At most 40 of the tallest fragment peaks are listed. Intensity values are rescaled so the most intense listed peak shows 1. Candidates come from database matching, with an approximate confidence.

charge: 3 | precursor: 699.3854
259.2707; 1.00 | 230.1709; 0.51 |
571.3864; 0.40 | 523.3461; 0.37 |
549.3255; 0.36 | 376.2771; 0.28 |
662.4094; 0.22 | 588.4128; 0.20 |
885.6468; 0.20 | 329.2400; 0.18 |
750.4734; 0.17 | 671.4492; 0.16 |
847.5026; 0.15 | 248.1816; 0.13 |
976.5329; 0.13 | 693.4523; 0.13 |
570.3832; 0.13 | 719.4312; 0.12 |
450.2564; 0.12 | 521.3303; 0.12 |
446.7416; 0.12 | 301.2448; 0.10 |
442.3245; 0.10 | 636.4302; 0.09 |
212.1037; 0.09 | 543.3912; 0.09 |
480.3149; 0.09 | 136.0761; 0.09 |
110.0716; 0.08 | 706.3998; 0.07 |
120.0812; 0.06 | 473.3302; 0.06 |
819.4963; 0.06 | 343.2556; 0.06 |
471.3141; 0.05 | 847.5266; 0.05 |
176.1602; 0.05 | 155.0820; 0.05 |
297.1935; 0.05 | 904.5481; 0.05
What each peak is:
* 376.2771 = y1
* 523.3461 = y2
* 636.4302 = y3
* 693.4523 = y4
* 750.4734 = y5
* 847.5266 = y6
* 904.5481 = y7
* 450.2564 = b2
* 549.3255 = b3
* 662.4094 = b4
* 719.4312 = b5
* 976.5329 = b7
* 521.3303 = a3
* 212.1037 = GPG internal
* 120.0812 = imm. F
* 136.0761 = imm. Y
* 230.1709 = tag ion
Ranking: {"[+229.1629]-YGVIGQETN[+0.9840]GPGGLFK[+229.1629]": "95%"}
Formula: C90[13C]8H152N20[15N]2O28; Calculated mass: 2095.1356 Da; Error: -0.6 ppm; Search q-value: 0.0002; Protein match: Probable 6-phospho-beta-glucosidase (licH, P46320); Stretches of unproven order: Y1-G2, Q6-E7, T8-N9

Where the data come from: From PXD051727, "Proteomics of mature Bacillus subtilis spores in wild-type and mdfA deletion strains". Sample source (organism): Bacillus subtilis PY79. Experimental condition: strain: PY79; material: mature spores; extract: high pH reversed-phase peptide fraction; fraction: 4. Protease used: trypsin. The data come from Orbitrap Fusion.